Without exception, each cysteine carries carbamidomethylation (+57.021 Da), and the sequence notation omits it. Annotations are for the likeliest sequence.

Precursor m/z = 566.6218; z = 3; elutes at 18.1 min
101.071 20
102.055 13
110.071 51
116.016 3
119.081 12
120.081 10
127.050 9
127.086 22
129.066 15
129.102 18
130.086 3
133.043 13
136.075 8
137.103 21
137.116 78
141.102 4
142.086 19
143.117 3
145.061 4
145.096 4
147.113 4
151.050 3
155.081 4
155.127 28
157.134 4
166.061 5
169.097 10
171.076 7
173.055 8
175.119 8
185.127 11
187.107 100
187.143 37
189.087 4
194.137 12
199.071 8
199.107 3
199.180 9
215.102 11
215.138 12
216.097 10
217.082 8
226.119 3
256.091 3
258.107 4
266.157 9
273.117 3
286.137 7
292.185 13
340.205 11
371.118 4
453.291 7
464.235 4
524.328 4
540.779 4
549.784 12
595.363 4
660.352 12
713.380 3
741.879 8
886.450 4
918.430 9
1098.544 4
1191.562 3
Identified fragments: [(155.127, "y1"), (292.185, "y2"), (549.784, "y9²⁺"), (713.380, "y12²⁺"), (741.879, "y13²⁺"), (216.097, "b2"), (273.117, "b3"), (137.116, "y1-H2O"), (540.779, "y9-H2O²⁺"), (199.071, "b2-NH3"), (256.091, "b3-NH3"), (371.118, "b4-NH3"), (102.055, "Imm-E"), (110.071, "Imm-H")]
Top hit: TNGDIVPER(+10)GDIEHK(+8)
P(correct): 45%
Other contenders: something else (prob. 55%)

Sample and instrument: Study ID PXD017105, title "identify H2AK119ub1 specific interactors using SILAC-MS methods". Organism of origin: Homo sapiens. The sample: strain: HEK293T; material: nuclear extract pull-down; extract: mononucleosome pull-down, in-gel digest; bait: H2AK119ub1 mononucleosome and unmodified H2A mononucleosome mixed. Digest: trypsin. The fragmentation method was HCD, and the measurements were made on Q Exactive.